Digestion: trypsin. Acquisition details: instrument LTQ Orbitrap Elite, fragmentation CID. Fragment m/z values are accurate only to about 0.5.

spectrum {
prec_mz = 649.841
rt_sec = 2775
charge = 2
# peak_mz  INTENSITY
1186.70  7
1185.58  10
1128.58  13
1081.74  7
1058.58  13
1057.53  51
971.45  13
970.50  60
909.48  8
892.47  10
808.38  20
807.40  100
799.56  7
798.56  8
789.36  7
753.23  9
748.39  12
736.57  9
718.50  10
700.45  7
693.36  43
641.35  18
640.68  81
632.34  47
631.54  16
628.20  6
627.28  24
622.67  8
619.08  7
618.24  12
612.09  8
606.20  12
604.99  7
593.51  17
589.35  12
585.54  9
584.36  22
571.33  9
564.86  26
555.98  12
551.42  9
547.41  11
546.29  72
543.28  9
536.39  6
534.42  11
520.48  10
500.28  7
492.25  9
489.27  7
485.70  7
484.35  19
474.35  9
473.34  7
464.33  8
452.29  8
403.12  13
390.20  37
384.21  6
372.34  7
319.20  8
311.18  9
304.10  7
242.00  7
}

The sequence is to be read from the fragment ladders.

Precursor m/z 649.841, charge 2+, neutral mass 1297.667 Da.

y fragments, read from the C-terminus, starting with one water and one proton (19.018):
y ion 319.20: +300.18 = perhaps H + Y, or N + W (order unknown)
y ion 390.20: +71.00 = A
y ion 489.27: +99.07 = V
y ion 546.29: +57.02 = G
y ion 693.36: +147.07 = F
y ion 807.40: +114.04 = N
y ion 970.50: +163.10 = Y
y ion 1057.53: +87.03 = S
y ion 1128.58: +71.05 = A
y ion 1185.58: +57.00 = G
MH+ - last y ion: 113.09 = L/I

Here is the b series, read from the N-terminus and starting from a proton (1.007):
b ion 242.00: +240.99 = perhaps K/Q + L/I (order unknown)
b ion 492.25: +250.25 = perhaps C + F, or C + M(+15.99), or H + L/I, or S + Y (order unknown)
b ion 606.20: +113.95 = N
b ion 753.23: +147.03 = F
b ion 909.48: +156.25 = perhaps R, or G + V (order unknown)

Partial sequence: LGASYNFGVA[300.18 Da]. Any L could be I.

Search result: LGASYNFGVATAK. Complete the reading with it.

300.18: TAK, 300.180 by calculation
Whole peptide: calculated 1297.667 Da, measured 1297.667.

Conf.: very strong, 99%
Peaks accounted for: 319.20 -> y3+, 390.20 -> y4+, 489.27 -> y5+, 546.29 -> y6+, 693.36 -> y7+, 807.40 -> y8+, 970.50 -> y9+, 485.70 -> y9++, 1057.53 -> y10+, 1128.58 -> y11+, 564.86 -> y11++, 1185.58 -> y12+, 593.51 -> y12++, 242.00 -> b3+, 492.25 -> b5+, 606.20 -> b6+, 753.23 -> b7+, 909.48 -> b9+, 372.34 -> y4-H2O+, 789.36 -> y8-H2O+, 311.18 -> b4-H2O+, 892.47 -> b9-NH3+, 464.33 -> a5+, 640.68 -> precursor-H2O++, 547.41 -> y6+ 13C, 808.38 -> y8+ 13C, 971.45 -> y9+ 13C, 1058.58 -> y10+ 13C, 1186.70 -> y12+ 13C